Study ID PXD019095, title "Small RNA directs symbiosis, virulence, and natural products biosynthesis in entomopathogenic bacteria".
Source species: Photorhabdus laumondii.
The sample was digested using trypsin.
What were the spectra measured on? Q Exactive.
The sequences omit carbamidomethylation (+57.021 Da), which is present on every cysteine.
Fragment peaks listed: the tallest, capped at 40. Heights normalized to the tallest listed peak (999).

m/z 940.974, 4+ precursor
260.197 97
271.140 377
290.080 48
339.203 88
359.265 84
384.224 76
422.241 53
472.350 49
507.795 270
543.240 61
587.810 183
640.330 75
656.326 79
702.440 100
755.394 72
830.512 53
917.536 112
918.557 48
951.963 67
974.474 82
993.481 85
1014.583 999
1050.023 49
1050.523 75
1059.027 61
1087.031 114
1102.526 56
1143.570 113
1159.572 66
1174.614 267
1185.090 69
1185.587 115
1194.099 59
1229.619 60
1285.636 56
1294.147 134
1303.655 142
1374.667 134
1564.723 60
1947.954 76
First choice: GNVINMSLGFSHPVDHELPAGITAECPSQTEIVLK [0.90]
Share of listed intensity explained: 79%
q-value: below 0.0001
Precursor neutral mass: 3759.867 Da
Residues whose order the peaks leave open: G1-V3, N5-L18, P19-G21, S28-Q29, T30-E31, L34-K35
Explained peaks: 1014.58: y9; 271.14: b3; 507.80: y9^2+; 1174.61: y10; 587.81: y10^2+; 1303.66: y11; 1185.59: b23-NH3^2+; 1087.03: b21^2+; 1143.57: b22^2+; 917.54: y8; 702.44: y6; 260.20: y2; 339.20: internal LPAG; 359.27: y3; 974.47: b18^2+; 656.33: internal PSQTEI; 1947.95: b18; 384.22: b4; 1185.09: b23-H2O^2+; 543.24: internal PSQTE; 1229.62: b24^2+; 1194.10: b23^2+; 1285.64: y11-H2O; 1102.53: b11-H2O; 472.35: y4; 290.08: internal EC